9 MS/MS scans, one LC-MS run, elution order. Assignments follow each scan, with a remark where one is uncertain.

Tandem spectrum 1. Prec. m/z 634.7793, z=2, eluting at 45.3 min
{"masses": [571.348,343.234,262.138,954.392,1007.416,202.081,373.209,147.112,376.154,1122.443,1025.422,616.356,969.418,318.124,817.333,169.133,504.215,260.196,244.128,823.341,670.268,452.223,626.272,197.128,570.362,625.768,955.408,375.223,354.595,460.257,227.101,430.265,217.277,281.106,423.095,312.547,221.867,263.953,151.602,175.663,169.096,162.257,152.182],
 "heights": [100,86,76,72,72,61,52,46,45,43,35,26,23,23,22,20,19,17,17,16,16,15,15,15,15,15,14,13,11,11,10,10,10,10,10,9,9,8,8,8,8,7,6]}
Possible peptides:
#1 SGVAHFAAEDDK with a sodium ion in place of a proton (+21.982 Da); the site is not settled (0.90)
Labelled peaks:
y1 147.11
y2 262.14
y6 670.27
y7 817.33
y8 954.39
y9 1025.42
b3 244.13
b5 452.22
b10 1007.42
b10++ 504.22
b11 1122.44
prec-H2O++ 625.77
prec-NH3++ 626.27

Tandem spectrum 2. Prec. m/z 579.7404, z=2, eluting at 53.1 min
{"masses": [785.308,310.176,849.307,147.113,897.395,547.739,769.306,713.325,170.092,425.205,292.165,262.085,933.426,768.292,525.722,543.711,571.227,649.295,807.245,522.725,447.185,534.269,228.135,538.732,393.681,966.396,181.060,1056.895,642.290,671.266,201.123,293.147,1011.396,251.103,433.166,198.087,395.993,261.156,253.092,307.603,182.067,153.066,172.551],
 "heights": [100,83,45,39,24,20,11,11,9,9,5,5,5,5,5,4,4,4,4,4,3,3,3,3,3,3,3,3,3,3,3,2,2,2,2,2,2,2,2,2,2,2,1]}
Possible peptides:
#1 NM(ox)STYVDYK plus a sodium ion in place of a proton (+21.982 Da), site not determined (0.90)
Labelled peaks:
y1 147.11
y2 310.18
y3 447.19
y7 897.40
y8++ 522.73
b2 262.09
b7 849.31
y2-H2O 292.17
y2-NH3 293.15
b2-CH4SO 198.09
b7-CH4SO 785.31
prec-CH4SO++ 547.74
prec-NH3++ 571.23

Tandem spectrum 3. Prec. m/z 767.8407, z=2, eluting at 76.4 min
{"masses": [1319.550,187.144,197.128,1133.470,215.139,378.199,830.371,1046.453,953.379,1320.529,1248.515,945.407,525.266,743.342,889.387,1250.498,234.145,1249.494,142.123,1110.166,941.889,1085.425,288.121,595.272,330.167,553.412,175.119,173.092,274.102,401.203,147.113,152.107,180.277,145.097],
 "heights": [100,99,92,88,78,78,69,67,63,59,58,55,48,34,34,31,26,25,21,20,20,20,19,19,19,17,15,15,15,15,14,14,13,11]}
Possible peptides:
#1 LTADSTDSSMFGSSK via the M+1 peak (0.99)
Labelled peaks:
y1 147.11
y2 234.15
y4 378.20
y5 525.27
y7 743.34
y8 830.37
y9 945.41
y10 1046.45
y11 1133.47
y12 1248.52
y13 1319.55
b2 215.14
b4 401.20
b2-H2O 197.13
a2 187.14
internal-TA-CO 145.10
internal-TA 173.09
internal-ADS 274.10
internal-TAD 288.12

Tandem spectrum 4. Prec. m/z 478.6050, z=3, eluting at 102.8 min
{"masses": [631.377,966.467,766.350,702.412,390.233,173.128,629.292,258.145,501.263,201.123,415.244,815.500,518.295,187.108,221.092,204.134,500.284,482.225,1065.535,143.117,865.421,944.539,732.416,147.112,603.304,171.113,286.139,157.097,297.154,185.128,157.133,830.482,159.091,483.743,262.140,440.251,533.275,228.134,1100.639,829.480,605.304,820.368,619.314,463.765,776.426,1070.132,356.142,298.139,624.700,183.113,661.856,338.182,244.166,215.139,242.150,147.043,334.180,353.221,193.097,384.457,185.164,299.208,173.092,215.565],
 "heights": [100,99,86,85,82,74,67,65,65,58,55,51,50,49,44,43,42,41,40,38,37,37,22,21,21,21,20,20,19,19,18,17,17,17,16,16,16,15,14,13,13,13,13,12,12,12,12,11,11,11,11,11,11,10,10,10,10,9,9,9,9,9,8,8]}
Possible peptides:
#1 YGLGVELALQK(cm)GK (0.70)
#2 other (0.30)
Labelled peaks:
y1 147.11
y2 204.13
y3 390.23
y4 518.30
y5 631.38
y6 702.41
y7 815.50
y8 944.54
y10 1100.64
b2 221.09
b3 334.18
b6 619.31
y2-NH3 187.11
y4-H2O 500.28
y4-NH3 501.26
y8-H2O++ 463.77
a2 193.10
internal-GLG 228.13
internal-GVE 286.14

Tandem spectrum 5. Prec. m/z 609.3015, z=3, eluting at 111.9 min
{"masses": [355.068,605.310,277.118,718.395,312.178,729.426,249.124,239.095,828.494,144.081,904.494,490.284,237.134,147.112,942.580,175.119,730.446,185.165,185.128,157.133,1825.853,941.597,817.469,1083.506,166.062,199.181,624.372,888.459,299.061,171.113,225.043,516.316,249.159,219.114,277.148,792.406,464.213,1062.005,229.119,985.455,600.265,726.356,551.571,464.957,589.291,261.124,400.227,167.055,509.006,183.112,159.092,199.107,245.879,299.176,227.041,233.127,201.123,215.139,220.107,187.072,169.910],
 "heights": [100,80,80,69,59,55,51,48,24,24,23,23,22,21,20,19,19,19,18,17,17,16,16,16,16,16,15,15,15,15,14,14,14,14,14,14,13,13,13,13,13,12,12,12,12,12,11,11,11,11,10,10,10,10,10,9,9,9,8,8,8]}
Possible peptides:
#1 VHPYM(ox)NYSVLDAMLR via the M+1 peak (0.98)
Labelled peaks:
y1 175.12
y4 490.28
y5 605.31
y6 718.40
y7 817.47
y8 904.49
b2 237.13
y7-H2O++ 400.23
internal-NYSV 464.21

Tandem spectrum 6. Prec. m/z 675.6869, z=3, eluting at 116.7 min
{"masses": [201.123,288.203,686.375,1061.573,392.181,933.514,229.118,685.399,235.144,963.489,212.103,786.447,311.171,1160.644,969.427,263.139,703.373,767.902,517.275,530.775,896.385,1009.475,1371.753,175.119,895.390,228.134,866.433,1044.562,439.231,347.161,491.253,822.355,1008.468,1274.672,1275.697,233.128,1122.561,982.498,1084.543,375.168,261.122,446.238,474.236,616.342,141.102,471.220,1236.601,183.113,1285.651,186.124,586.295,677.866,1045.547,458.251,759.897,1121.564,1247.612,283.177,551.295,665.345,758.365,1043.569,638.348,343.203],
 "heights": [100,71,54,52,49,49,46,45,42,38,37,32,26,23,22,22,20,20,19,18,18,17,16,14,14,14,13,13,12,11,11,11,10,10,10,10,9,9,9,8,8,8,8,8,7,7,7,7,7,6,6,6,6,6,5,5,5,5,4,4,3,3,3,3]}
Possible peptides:
#1 DIYVYPNVQFTPK(cam)DIR (0.70)
#2 other (0.30)
Labelled peaks:
y1 175.12
y2 288.20
y5 685.40
y5++ 343.20
y6 786.45
y7 933.51
y8 1061.57
y9 1160.64
y10 1274.67
y11 1371.75
y11++ 686.38
y12++ 767.90
b2 229.12
b3 392.18
b4 491.25
y7-H2O++ 458.25
y8-H2O 1043.57
y11-NH3++ 677.87
a2 201.12
internal-PN 212.10
internal-VQ 228.13
internal-YP-CO 233.13
internal-YV-CO 235.14
internal-YP 261.12
internal-YV 263.14
internal-PK(cam) 283.18
internal-PNV 311.17
internal-YPN 375.17
internal-PNVQ 439.23
internal-VYPN 474.24
internal-PNVQF 586.30

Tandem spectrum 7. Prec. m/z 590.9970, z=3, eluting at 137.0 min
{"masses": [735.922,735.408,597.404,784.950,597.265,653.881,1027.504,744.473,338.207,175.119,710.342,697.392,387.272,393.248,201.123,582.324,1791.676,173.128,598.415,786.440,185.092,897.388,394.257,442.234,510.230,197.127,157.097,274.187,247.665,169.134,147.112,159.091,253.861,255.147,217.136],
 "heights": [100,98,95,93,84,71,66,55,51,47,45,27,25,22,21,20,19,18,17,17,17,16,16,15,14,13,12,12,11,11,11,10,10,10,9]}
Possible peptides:
#1 TTVYGVVGLDFPILVR with a sodium ion in place of a proton (+21.982 Da) (unlocalised) (0.90)
Labelled peaks:
y1 175.12
y2 274.19
y3 387.27
y5 597.40
y6 744.47
y12++ 653.88
y13++ 735.41
y14++ 784.95
b10 1027.50
b2-H2O 185.09
internal-GV 157.10
internal-TV-CO 173.13
internal-TV 201.12

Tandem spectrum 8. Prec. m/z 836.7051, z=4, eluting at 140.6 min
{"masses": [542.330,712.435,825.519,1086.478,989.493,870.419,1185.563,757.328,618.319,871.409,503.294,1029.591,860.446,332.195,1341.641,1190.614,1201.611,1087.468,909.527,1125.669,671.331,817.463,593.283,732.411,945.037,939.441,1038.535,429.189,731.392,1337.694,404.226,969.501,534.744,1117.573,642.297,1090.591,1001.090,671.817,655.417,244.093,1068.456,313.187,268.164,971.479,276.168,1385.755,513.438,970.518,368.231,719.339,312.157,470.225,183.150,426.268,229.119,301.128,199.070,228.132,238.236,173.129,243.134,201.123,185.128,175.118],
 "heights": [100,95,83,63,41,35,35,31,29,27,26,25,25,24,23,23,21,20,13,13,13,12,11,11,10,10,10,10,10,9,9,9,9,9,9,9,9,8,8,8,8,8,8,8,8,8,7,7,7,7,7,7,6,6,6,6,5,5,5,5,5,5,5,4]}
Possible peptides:
#1 YHQNVDLSEVVGLAALMTFKNSVLGLPLGGAK via the M+2 peak (0.99)
Labelled peaks:
y4 332.20
y6 542.33
y7 655.42
y8 712.44
y9 825.52
y12 1125.67
y20++ 1001.09
y21++ 1029.59
b2 301.13
b3 429.19
b5 642.30
b6 757.33
b7 870.42
b9 1086.48
b10 1185.56
b10++ 593.28
b12 1341.64
b12++ 671.33
b18++ 971.48
y2-NH3 201.12
b8-H2O 939.44
b8-H2O++ 470.23
b9-H2O 1068.46
b9-H2O++ 534.74
internal-LA 185.13
internal-LGG 228.13
internal-DL 229.12
internal-GLP 268.16
internal-GLAA 313.19

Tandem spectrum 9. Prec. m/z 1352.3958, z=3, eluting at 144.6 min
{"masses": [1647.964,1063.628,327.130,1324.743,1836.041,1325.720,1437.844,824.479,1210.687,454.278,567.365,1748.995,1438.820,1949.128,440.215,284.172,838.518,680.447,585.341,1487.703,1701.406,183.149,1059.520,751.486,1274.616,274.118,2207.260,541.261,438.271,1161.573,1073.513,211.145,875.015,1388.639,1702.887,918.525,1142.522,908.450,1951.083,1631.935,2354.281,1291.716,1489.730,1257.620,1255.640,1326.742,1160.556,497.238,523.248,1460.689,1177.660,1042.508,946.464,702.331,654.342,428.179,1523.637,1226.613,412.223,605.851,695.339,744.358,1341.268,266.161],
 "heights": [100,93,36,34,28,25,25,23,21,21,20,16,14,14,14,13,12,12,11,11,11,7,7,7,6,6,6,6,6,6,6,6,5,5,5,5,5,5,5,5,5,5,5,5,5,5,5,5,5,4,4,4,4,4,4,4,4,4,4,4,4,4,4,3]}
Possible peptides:
#1 ITPNDLGGGTFSITN(deam)GGVFGSLLSTPILNFPQSAILGLHK (0.60)
#2 ITPNDLGGGTFSITNGGVFGSLLSTPILNFPQSAILGLHK via the M+1 peak (0.30)
A deamidated peptide is hard to tell from a heavier isotope of the unmodified one.
Labelled peaks (first sequence):
y2 284.17
y4 454.28
y5 567.37
y6 680.45
y7 751.49
y8 838.52
y10 1063.63
y11 1210.69
y11++ 605.85
y12 1324.74
y13 1437.84
y15 1647.96
y15++ 824.48
y16 1749.00
y16++ 875.02
y17 1836.04
y17++ 918.53
y18 1949.13
y34++ 1701.41
b5 541.26
b6 654.34
b11 1073.51
b12 1160.56
b15 1489.73
y2-H2O 266.16
b5-H2O 523.25
b10-H2O 908.45
b13-H2O 1255.64
internal-PI-CO 183.15
internal-PI 211.15
internal-PND 327.13
internal-TPND 428.18
internal-PILN 438.27
internal-PNDL 440.22
internal-PNDLG 497.24
internal-PILNF 585.34

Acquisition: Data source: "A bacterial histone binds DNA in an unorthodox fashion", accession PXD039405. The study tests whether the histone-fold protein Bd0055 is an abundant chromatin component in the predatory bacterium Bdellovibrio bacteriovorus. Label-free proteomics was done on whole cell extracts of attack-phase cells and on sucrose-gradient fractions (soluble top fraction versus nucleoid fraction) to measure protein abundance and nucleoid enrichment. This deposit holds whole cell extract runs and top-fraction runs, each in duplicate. Sample conditions: organism: Bdellovibrio bacteriovorus; material: cells; extract: whole cell extract; method: Q Exactive, HCD, 120 min gradient. Digest: trypsin. MS/MS fragmentation: HCD.